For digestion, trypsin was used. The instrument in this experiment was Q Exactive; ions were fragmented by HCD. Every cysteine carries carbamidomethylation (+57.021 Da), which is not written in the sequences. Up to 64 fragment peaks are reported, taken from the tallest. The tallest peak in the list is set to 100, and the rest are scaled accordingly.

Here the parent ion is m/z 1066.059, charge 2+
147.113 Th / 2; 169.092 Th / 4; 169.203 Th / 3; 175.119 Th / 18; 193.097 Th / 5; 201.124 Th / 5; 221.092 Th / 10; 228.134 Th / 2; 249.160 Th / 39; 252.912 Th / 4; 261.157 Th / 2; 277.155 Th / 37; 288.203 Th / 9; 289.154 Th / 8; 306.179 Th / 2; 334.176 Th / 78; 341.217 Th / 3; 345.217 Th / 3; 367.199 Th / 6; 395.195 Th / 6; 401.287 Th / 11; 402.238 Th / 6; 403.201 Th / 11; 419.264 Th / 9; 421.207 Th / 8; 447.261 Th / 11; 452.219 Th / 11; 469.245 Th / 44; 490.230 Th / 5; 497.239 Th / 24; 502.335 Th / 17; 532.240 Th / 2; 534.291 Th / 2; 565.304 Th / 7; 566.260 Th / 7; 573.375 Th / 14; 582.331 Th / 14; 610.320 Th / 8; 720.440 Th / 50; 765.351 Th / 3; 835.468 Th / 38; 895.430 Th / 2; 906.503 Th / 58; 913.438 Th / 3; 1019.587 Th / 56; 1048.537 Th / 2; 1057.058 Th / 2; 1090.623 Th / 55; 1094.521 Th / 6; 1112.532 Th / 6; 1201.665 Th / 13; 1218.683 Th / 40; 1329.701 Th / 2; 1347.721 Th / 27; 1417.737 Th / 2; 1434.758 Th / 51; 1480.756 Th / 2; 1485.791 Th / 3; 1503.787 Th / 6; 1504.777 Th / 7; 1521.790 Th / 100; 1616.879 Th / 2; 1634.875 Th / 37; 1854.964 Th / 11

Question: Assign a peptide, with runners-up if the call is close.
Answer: {"YLGYLSSEQALADFATLIR": "99%"}

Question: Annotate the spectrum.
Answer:
y(1)	175.12
y(2)	288.20
y(3)	401.29
y(4)	502.34
y(5)	573.38
y(6)	720.44
y(7)	835.47
y(8)	906.50
y(9)	1019.59
y(10)	1090.62
y(11)	1218.68
y(12)	1347.72
y(13)	1434.76
y(14)	1521.79
y(15)	1634.88
y(17)	1854.96
b(2)	277.16
b(3)	334.18
b(4)	497.24
b(5)	610.32
b(8)	913.44
b(10)	1112.53
y(11)-NH3	1201.67
y(13)-NH3	1417.74
y(14)-H2O	1503.79
b(10)-H2O	1094.52
a(2)	249.16
a(3)	306.18
a(4)	469.25
a(5)	582.33
precursor-H2O^2+	1057.06
internal GY-CO	193.10
internal LS	201.12
internal GY	221.09
internal GYLS	421.21
internal LGYL	447.26

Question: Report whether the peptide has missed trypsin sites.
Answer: There are none.

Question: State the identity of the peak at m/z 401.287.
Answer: The signal at m/z 401.287 is annotated y(3): the last 3 residues (LIR), charge 1+.

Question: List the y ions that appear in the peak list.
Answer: y1, y2, y3, y4, y5, y6, y7, y8, y9, y10, y11, y12, y13, y14, y15 and y17.